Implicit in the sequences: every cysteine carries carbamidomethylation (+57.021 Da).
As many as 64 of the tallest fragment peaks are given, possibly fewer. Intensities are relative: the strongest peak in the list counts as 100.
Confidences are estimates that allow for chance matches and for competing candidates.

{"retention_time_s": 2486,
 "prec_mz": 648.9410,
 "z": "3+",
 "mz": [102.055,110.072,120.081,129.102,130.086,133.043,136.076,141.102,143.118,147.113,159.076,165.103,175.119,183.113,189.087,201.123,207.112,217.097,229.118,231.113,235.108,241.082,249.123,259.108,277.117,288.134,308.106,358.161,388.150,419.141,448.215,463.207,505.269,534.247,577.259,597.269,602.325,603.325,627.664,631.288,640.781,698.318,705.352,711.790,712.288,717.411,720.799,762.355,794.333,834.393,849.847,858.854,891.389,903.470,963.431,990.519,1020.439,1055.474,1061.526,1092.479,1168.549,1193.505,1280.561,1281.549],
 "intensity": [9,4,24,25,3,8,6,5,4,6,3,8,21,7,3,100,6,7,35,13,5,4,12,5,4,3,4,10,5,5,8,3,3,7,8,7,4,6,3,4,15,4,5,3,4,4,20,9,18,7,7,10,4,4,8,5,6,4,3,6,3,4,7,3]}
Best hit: DLEFCSTEEEKETGDR
Assignment confidence: 99%
Chemical formula: C78H121N21O35S; Error: -2.2 ppm; Explained intensity: 65%; Cleavages seen: 12 of 15; Species: Mus musculus; Observed mass: 1943.801 Da
Explained peaks:
* 102.055 = imm. E
* 120.081 = imm. F
* 133.043 = imm. C(cam)
* 159.076 = int(TG)
* 175.119 = y(1)
* 189.087 = int(ST)
* 201.123 = a(2)
* 229.118 = b(2)
* 249.123 = int(EF-CO)
* 259.108 = int(EF-H2O)
* 277.117 = int(EF)
* 308.106 = int(FC)
* 358.161 = b(3)
* 448.215 = y(4)
* 577.259 = y(5)
* 597.269 = y(10)^2
* 640.781 = y(11)^2
* 705.352 = y(6)
* 711.790 = y(12)-H2O^2
* 712.288 = y(12)-NH3^2
* 720.799 = y(12)^2
* 794.333 = y(13)^2
* 834.393 = y(7)
* 849.847 = y(14)-H2O^2
* 858.854 = y(14)^2
* 963.431 = y(8)
* 1092.479 = y(9)
* 1280.561 = y(11)

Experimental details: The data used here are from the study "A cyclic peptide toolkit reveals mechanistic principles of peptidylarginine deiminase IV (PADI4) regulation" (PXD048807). The sample is from Mus musculus. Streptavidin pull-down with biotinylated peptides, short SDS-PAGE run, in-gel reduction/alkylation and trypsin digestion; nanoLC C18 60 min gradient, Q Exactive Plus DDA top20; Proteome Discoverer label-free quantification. Conditions of this sample: strain: E14 mouse embryonic stem cells; material: cell lysate; genotype: stable expression of human PADI4; extract: cyclic peptide pull-down. Digestion was done with trypsin. Fragmented by HCD.